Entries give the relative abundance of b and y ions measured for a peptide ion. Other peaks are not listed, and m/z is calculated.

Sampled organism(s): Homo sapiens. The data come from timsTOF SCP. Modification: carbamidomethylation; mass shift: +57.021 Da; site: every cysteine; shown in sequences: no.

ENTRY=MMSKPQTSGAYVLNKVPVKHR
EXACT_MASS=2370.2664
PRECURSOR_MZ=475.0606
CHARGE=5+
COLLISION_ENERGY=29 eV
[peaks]
• 312.178 : 0.71 "y2"
• 440.273 : 0.56 "y3"
• 446.207 : 0.83 "b8^2"
• 474.717 : 0.45 "b9^2"
• 478.215 : 0.41 "b4"
• 489.304 : 0.68 "y8^2"
• 539.341 : 0.94 "y4"
• 545.846 : 0.58 "y9^2"
• 636.394 : 1.00 "y5"
• 676.912 : 0.80 "y11^2"
• 703.327 : 0.44 "b6"
• 735.462 : 0.62 "y6"
• 784.457 : 0.25 "y14^2"
• 804.374 : 0.58 "b7"
• 834.981 : 0.41 "y15^2"
• 891.406 : 0.51 "b8"
• 948.428 : 0.34 "b9"
• 977.600 : 0.54 "y8"

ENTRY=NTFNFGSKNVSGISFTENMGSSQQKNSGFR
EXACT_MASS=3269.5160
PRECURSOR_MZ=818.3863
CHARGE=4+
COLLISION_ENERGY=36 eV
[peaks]
• 363.166 : 0.52 "b3"
• 418.722 : 0.77 "y7^2"
• 466.241 : 0.29 "y4"
• 477.209 : 0.39 "b4"
• 505.738 : 0.88 "b9^2"
• 526.268 : 0.99 "y9^2"
• 555.272 : 0.39 "b10^2"
• 569.784 : 0.47 "y10^2"
• 580.284 : 0.21 "y5"
• 598.294 : 0.71 "y11^2"
• 598.788 : 0.42 "b11^2"
• 624.278 : 0.29 "b5"
• 627.299 : 0.35 "b12^2"
• 663.815 : 0.53 "y12^2"
• 681.299 : 0.81 "b6"
• 683.841 : 1.00 "b13^2"
• 708.379 : 0.36 "y6"
• 720.836 : 0.47 "y13^2"
• 727.357 : 0.40 "b14^2"
• 768.331 : 0.58 "b7"
• 785.357 : 0.46 "y14^2"
• 835.881 : 0.34 "y15^2"
• 836.437 : 0.38 "y7"
• 896.426 : 0.32 "b8"
• 909.415 : 0.79 "y16^2"
• 952.931 : 0.62 "y17^2"
• 1037.984 : 0.38 "y19^2"
• 1038.478 : 0.58 "b19^2"
• 1195.581 : 0.35 "y11"
• 1253.591 : 0.28 "b12"
• 1295.619 : 0.34 "y24^2"

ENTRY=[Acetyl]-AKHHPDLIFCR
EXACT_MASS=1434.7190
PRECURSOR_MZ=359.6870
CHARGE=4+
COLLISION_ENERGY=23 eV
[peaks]
• 241.613 : 0.78 "y3^2"
• 242.150 : 0.06 "b2"
• 335.150 : 1.00 "y2"
• 364.677 : 0.51 "b6^2"
• 379.209 : 0.07 "b3"
• 421.219 : 0.37 "b7^2"
• 482.218 : 0.67 "y3"
• 516.268 : 0.31 "b4"
• 595.302 : 0.16 "y4"
• 708.386 : 0.07 "y5"
• 728.347 : 0.39 "b6"
• 841.432 : 0.12 "b7"

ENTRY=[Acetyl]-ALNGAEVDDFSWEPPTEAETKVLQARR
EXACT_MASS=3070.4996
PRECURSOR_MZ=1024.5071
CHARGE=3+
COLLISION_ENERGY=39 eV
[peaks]
• 341.182 : 0.70 "b3"
• 398.203 : 0.86 "b4"
• 469.241 : 0.13 "b5"
• 586.349 : 0.67 "y10^2"
• 598.283 : 0.84 "b6"
• 697.352 : 0.51 "b7"
• 749.920 : 0.99 "y13^2"
• 798.447 : 0.71 "y14^2"
• 927.405 : 0.41 "b9"
• 956.008 : 0.63 "y16^2"
• 971.611 : 1.00 "y8"
• 1074.474 : 0.80 "b10"
• 1130.572 : 0.64 "y19^2"

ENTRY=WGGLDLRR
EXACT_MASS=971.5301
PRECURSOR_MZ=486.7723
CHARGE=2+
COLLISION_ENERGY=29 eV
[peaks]
• 244.108 : 0.87 "b2"
• 301.130 : 1.00 "b3"
• 331.220 : 0.46 "y2"
• 444.304 : 0.23 "y3"
• 529.241 : 0.74 "b5"
• 559.331 : 0.38 "y4"
• 729.437 : 0.44 "y6"
• 786.458 : 0.55 "y7"
• 798.426 : 0.19 "b7"

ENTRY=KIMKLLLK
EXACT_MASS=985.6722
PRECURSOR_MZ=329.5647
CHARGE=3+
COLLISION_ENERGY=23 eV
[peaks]
• 242.186 : 1.00 "b2"
• 260.197 : 0.68 "y2"
• 373.227 : 0.61 "b3"
• 373.281 : 0.69 "y3"
• 486.365 : 0.18 "y4"
• 501.322 : 0.09 "b4"
• 745.500 : 0.24 "y6"

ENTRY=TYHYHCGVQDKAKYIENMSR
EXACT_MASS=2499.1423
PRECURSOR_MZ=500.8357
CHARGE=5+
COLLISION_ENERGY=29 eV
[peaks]
• 262.151 : 0.45 "y2"
• 265.118 : 0.51 "b2"
• 283.124 : 0.52 "b4^2"
• 375.184 : 0.48 "y6^2"
• 393.191 : 0.79 "y3"
• 402.177 : 0.52 "b3"
• 431.669 : 0.63 "b6^2"
• 460.179 : 0.42 "b7^2"
• 507.234 : 0.71 "y4"
• 509.714 : 0.61 "b8^2"
• 556.282 : 0.26 "y9^2"
• 565.241 : 0.45 "b4"
• 573.743 : 0.38 "b9^2"
• 620.329 : 0.32 "y10^2"
• 631.256 : 0.34 "b10^2"
• 636.277 : 1.00 "y5"
• 702.299 : 0.62 "b5"
• 749.361 : 0.78 "y6"
• 912.424 : 0.34 "y7"
• 1054.486 : 0.48 "b17^2"

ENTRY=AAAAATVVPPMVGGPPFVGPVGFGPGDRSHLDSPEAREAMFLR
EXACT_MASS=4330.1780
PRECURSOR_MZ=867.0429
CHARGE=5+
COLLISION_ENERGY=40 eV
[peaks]
• 285.156 : 0.46 "b4"
• 356.193 : 0.16 "b5"
• 457.241 : 0.30 "b6"
• 497.269 : 0.54 "y8^2"
• 556.309 : 0.14 "b7"
• 637.349 : 0.17 "y5"
• 653.832 : 1.00 "y11^2"
• 655.377 : 0.40 "b8"
• 849.483 : 0.47 "b10"
• 980.523 : 0.29 "b11"
• 1079.592 : 0.80 "b12"
• 1193.635 : 0.25 "b14"

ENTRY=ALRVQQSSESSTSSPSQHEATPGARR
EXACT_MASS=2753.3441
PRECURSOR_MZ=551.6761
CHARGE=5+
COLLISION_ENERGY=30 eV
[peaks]
• 284.682 : 0.60 "b5^2"
• 329.193 : 0.64 "y6^2"
• 341.230 : 0.91 "b3"
• 348.711 : 0.57 "b6^2"
• 364.712 : 0.64 "y7^2"
• 392.227 : 0.61 "b7^2"
• 429.233 : 0.85 "y8^2"
• 440.298 : 0.41 "b4"
• 497.762 : 0.44 "y9^2"
• 543.781 : 0.90 "b10^2"
• 556.331 : 0.49 "y5"
• 561.792 : 0.47 "y10^2"
• 568.357 : 0.58 "b5"
• 605.308 : 0.54 "y11^2"
• 653.834 : 0.80 "y12^2"
• 657.379 : 0.29 "y6"
• 696.415 : 0.25 "b6"
• 697.350 : 0.56 "y13^2"
• 728.416 : 0.06 "y7"
• 740.866 : 0.66 "y14^2"
• 773.379 : 0.65 "b15^2"
• 783.447 : 0.72 "b7"
• 791.390 : 1.00 "y15^2"
• 816.895 : 0.40 "b16^2"
• 834.906 : 0.14 "y16^2"
• 870.479 : 0.30 "b8"
• 878.422 : 0.70 "y17^2"
• 994.518 : 0.13 "y9"
• 999.522 : 0.29 "b9"
• 1122.576 : 0.41 "y10"

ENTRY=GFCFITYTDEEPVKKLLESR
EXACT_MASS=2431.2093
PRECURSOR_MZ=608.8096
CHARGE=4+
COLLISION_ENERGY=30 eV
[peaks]
• 262.151 : 0.32 "y2"
• 365.128 : 0.77 "b3"
• 373.232 : 0.47 "y6^2"
• 391.194 : 0.55 "y3"
• 437.279 : 0.66 "y7^2"
• 486.814 : 0.57 "y8^2"
• 504.278 : 0.51 "y4"
• 512.196 : 0.19 "b4"
• 535.340 : 1.00 "y9^2"
• 599.861 : 0.44 "y10^2"
• 617.362 : 0.22 "y5"
• 664.383 : 0.49 "y11^2"
• 721.896 : 0.42 "y12^2"
• 726.328 : 0.52 "b6"
• 745.457 : 0.57 "y6"
• 772.420 : 0.45 "y13^2"
• 844.387 : 0.12 "b14^2"
• 853.952 : 0.44 "y14^2"
• 873.552 : 0.10 "y7"
• 904.475 : 0.36 "y15^2"
• 961.017 : 0.52 "y16^2"
• 1069.673 : 0.39 "y9"

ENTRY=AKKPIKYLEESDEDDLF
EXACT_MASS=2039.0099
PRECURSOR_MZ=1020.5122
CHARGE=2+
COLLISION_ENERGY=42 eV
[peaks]
• 638.267 : 1.00 "y5"
• 666.466 : 0.81 "b6"
• 829.529 : 0.35 "b7"
• 942.614 : 0.77 "b8"
• 1071.656 : 0.69 "b9"

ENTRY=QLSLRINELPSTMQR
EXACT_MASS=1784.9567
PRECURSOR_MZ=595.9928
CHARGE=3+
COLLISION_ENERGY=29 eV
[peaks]
• 268.136 : 0.30 "y4^2"
• 360.179 : 0.53 "y6^2"
• 477.772 : 0.85 "b8^2"
• 535.266 : 0.82 "y4"
• 598.367 : 0.40 "b5"
• 622.298 : 1.00 "y5"
• 719.350 : 0.45 "y6"
• 772.914 : 0.61 "y13^2"
• 829.456 : 0.28 "y14^2"
• 954.537 : 0.32 "b8"
• 961.477 : 0.44 "y8"

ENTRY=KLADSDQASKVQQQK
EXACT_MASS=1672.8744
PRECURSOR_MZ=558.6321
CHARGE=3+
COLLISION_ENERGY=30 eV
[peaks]
• 242.186 : 0.59 "b2"
• 313.223 : 0.62 "b3"
• 403.230 : 0.36 "y3"
• 415.206 : 0.48 "b8^2"
• 428.250 : 0.10 "b4"
• 458.764 : 0.52 "y8^2"
• 531.289 : 0.40 "y4"
• 572.304 : 0.77 "b11^2"
• 623.823 : 0.48 "y11^2"
• 630.309 : 0.55 "b6"
• 630.357 : 0.37 "y5"
• 681.336 : 1.00 "y12^2"
• 700.362 : 0.44 "b13^2"
• 716.855 : 0.68 "y13^2"
• 758.452 : 0.44 "y6"
• 773.397 : 0.29 "y14^2"
• 845.484 : 0.43 "y7"
• 916.437 : 0.27 "b9"
• 1044.580 : 0.30 "y9"